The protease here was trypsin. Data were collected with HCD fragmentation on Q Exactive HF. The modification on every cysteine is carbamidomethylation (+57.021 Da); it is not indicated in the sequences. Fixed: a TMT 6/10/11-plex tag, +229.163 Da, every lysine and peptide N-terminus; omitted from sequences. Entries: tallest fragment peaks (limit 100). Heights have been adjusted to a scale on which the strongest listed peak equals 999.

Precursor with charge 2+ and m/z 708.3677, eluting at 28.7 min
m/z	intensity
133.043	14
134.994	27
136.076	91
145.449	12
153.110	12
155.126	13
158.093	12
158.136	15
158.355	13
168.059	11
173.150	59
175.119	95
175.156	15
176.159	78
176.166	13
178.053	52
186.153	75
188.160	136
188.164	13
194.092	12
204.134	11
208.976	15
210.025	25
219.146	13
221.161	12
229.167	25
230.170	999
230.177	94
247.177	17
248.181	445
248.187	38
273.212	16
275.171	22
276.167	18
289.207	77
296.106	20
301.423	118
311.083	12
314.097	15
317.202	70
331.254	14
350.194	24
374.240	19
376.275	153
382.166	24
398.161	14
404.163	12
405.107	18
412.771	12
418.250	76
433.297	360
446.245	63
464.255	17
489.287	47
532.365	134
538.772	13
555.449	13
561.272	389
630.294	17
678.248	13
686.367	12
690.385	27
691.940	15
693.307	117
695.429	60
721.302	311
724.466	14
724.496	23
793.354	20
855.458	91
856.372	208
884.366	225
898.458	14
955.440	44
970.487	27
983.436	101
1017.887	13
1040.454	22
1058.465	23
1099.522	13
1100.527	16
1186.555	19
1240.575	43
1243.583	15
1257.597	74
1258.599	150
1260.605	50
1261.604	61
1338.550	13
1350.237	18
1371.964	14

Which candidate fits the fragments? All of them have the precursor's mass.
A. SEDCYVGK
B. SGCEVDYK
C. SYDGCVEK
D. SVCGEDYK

A fits best. The b and y ions that match come to 14 for A, 4 for B, 4 for C and 4 for D.

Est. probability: 99%
Interpreted peaks:
ion	m/z
imm. C(cam)	133.043
imm. Y	136.076
whole tag	230.170
a1	289.207
b1	317.202
y1	376.275
int(EDC)	405.107
a2	418.250
y2	433.297
b2	446.245
y3	532.365
b3	561.272
a4	693.307
y4	695.429
b4	721.302
y5	855.458
a5	856.372
b5	884.366
a6	955.440
y6	970.487
b6	983.436
b7	1040.454
y7	1099.522
y7 13C	1100.527